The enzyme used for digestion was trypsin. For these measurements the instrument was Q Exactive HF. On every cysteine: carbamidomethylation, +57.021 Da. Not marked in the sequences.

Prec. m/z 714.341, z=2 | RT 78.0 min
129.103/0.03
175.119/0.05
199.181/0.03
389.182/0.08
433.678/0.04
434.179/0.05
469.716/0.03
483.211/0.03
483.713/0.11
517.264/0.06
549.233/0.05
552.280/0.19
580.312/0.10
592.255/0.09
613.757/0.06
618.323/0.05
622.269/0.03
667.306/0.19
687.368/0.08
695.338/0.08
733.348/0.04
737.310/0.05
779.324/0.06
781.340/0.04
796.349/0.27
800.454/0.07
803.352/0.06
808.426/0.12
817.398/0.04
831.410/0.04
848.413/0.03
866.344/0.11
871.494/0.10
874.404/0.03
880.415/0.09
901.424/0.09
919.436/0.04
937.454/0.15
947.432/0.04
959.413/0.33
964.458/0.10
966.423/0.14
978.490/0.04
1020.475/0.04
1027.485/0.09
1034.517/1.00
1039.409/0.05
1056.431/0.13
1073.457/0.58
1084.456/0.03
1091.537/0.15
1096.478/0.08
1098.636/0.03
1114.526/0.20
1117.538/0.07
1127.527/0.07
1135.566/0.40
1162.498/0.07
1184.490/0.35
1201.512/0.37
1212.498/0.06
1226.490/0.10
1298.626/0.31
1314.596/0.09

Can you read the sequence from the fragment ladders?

The precursor at m/z 714.341 with charge 2+ has a neutral mass of 1426.667 Da.

Reading the y ions from the C-terminus, with water plus a proton (19.018) as the start:
y1 175.119: +156.101 = R
y 552.280: +377.161 = residues left unassigned
y 667.306: +115.026 = D
y 796.349: +129.043 = E
y 959.413: +163.064 = Y
y 1073.457: +114.044 = N
y 1201.512: +128.055 = Q
y 1314.596: +113.084 = L/I
From the end of the y ladder to the whole peptide (MH+): 113.08 = L/I

So far the sequence reads LLQNYED(377.161 Da)R, with masses in place of the unread parts. Each L may be isoleucine.

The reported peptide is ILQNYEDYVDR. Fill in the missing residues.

YVD weighs 377.159, for the gap of 377.161.
Calculated mass 1426.673 Da; observed 1426.667 Da.

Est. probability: 0.90
Ion assignments:
y1: 175.12
y4: 552.28
y5: 667.31
y6: 796.35
y7: 959.41
y8: 1073.46
y9: 1201.51
y10: 1314.60
y6-17: 779.32
y8-17: 1056.43
y9-17: 1184.49
y9-18(2+): 592.26
a2: 199.18
Probable second peptide in the scan: KYTPEIDELYR, 2+, precursor 713.87. Ions: y4 580.31, y5 695.34, y6 808.43, y8 1034.52, y9 1135.57, y10 1298.63